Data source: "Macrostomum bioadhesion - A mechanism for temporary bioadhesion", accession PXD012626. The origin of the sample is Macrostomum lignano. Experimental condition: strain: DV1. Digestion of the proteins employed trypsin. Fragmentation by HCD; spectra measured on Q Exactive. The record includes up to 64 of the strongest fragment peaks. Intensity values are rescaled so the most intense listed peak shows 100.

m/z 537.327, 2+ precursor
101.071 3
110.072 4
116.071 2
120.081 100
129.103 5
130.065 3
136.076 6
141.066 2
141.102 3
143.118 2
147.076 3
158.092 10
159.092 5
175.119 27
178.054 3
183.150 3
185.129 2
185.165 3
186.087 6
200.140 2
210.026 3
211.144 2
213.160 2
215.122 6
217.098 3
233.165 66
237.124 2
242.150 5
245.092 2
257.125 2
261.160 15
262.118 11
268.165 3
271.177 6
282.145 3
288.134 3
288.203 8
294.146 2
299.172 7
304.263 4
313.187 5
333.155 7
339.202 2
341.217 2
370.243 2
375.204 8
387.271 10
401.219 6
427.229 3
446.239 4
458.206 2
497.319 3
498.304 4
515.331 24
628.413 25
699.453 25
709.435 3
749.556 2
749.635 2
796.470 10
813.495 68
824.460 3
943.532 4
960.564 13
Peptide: LFNALQVLR
Conf.: 0.99
PTMs: none
Molecular formula: C50H84N14O12
Matched intensity: 83%
Bonds covered: 8 of 8
Precursor neutral mass: 1072.639 Da
Order taken from the database: none
Ion assignments:
101.071 3 Q immonium
110.072 4 unknown
116.071 2 unknown
120.081 100 F immonium
129.103 5 unknown
130.065 3 unknown
136.076 6 unknown
141.066 2 unknown
141.102 3 unknown
143.118 2 unknown
147.076 3 unknown
158.092 10 y1-NH3
159.092 5 unknown
175.119 27 y1
178.054 3 unknown
183.150 3 unknown
185.129 2 int(AL)
185.165 3 int(VL-CO)
186.087 6 int(NA)
200.140 2 unknown
210.026 3 unknown
211.144 2 unknown
213.160 2 int(VL)
215.122 6 unknown
217.098 3 unknown
233.165 66 a2
237.124 2 unknown
242.150 5 int(LQ)
245.092 2 unknown
257.125 2 unknown
261.160 15 b2
262.118 11 int(FN)
268.165 3 unknown
271.177 6 y2-NH3
282.145 3 unknown
288.134 3 unknown
288.203 8 y2
294.146 2 unknown
299.172 7 int(NAL)
304.263 4 unknown
313.187 5 int(ALQ)
333.155 7 int(FNA)
339.202 2 unknown
341.217 2 int(LQV)
370.243 2 y3-NH3
375.204 8 b3
387.271 10 y3
401.219 6 unknown
427.229 3 int(NALQ)
446.239 4 b4
458.206 2 unknown
497.319 3 y4-H2O
498.304 4 y4-NH3
515.331 24 y4
628.413 25 y5
699.453 25 y6
709.435 3 unknown
749.556 2 unknown
749.635 2 unknown
796.470 10 y7-NH3
813.495 68 y7
824.460 3 unknown
943.532 4 y8-NH3
960.564 13 y8